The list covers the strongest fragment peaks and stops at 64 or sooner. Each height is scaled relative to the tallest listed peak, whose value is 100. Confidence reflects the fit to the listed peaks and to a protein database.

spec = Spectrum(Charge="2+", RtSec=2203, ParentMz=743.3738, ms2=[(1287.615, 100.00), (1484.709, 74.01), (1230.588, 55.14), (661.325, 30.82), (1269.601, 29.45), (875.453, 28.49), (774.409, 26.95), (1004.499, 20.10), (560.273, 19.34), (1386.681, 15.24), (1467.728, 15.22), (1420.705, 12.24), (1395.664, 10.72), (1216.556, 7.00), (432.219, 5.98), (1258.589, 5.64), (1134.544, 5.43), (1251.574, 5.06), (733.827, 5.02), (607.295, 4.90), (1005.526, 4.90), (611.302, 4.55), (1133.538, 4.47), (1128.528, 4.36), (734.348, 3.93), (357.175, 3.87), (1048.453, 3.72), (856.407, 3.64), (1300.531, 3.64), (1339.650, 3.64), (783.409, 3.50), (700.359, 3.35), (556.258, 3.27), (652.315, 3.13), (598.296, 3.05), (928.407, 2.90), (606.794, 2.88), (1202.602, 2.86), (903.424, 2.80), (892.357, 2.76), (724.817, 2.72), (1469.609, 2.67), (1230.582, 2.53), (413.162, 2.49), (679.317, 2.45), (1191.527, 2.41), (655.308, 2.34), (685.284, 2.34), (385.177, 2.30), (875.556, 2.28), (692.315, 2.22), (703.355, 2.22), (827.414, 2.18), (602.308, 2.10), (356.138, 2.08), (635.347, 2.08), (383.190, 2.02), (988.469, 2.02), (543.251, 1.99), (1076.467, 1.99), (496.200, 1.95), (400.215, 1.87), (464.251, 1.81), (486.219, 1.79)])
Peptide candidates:
- VVGPEETLTQGEAR (fairly confident, 90%)
Mods: none
Precursor mass error: -9.4 ppm
Cleavages seen: 10 of 13
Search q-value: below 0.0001
Neutral mass: 1484.733 Da
Order not fixed by the main ion series: G11-R14
Assigned peaks: 1287.615 y12, 1230.588 y11, 661.325 y6, 1269.601 y12-18, 875.453 y8, 774.409 y7, 1004.499 y9, 560.273 y5, 1386.681 y13, 432.219 y4, 1134.544 y10 M+1, 611.302 b6, 1133.538 y10, 606.794 y11-18(2+), 383.190 internal-VGPE, 543.251 y5-17, 400.215 internal-LTQG, 464.251 b5-18

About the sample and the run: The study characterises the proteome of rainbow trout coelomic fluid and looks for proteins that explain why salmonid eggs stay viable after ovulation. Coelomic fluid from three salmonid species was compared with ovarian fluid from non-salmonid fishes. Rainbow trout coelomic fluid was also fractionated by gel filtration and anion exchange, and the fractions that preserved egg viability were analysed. Proteins were proteolysed with trypsin. Acquisition instrument: timsTOF Pro.